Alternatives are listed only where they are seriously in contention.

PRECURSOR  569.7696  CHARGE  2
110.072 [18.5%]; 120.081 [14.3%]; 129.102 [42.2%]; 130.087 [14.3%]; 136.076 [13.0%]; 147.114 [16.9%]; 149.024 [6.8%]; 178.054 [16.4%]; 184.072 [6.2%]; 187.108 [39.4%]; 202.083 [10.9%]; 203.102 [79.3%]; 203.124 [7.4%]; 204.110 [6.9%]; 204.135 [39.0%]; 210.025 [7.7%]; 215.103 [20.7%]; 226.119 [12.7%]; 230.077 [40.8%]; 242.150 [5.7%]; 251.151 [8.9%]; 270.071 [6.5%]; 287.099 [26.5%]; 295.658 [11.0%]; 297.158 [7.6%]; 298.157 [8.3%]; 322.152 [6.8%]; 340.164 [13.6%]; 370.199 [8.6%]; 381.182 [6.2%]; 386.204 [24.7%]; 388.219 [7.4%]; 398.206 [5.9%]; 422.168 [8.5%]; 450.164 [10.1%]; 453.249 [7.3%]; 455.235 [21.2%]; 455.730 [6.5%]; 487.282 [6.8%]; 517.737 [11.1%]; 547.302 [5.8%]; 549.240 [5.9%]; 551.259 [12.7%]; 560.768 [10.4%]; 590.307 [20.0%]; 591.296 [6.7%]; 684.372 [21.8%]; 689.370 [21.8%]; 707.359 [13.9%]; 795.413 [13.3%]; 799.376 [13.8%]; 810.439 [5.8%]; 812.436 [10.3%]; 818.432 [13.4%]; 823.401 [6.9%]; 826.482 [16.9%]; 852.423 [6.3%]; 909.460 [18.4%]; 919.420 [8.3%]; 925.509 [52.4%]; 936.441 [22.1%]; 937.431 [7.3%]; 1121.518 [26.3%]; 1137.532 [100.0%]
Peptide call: NDGYVHIHPS, 0.99
Molecular formula: C50H71N15O16; Precursor error: +3.8 ppm; Explained intensity: 38%; Bond coverage: 7 of 9; Protein match: Putative ATP-dependent RNA helicase DHX57 (DHX57, Q6P158)
Peak labels:
ion	m/z
imm. H	110.072
imm. Y	136.076
a2	202.083
y2	203.102
b2	230.077
b3-NH3	270.071
b3	287.099
y5^2	295.658
y3-H2O	322.152
y3	340.164
a4	422.168
b4	450.164
y4	453.249
y8^2	455.235
int(VHIH)	487.282
b5	549.240
parent-H2O^2	560.768
y5	590.307
y6	689.370
b7	799.376
y7	852.423
y8	909.460
b8-NH3	919.420
b8	936.441

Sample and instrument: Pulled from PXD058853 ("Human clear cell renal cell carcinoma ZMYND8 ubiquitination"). The sample under study is from Homo sapiens. Recorded for this sample: strain: HEK293T; material: cell lysate immunoprecipitate; genotype: overexpression of tagged ZMYND8, ubiquitin and SPOP. Protease: trypsin. Recorded on LTQ Orbitrap Elite. Peaks come from MaxQuant's processed lists, in which most multiply charged fragments are given as 1+.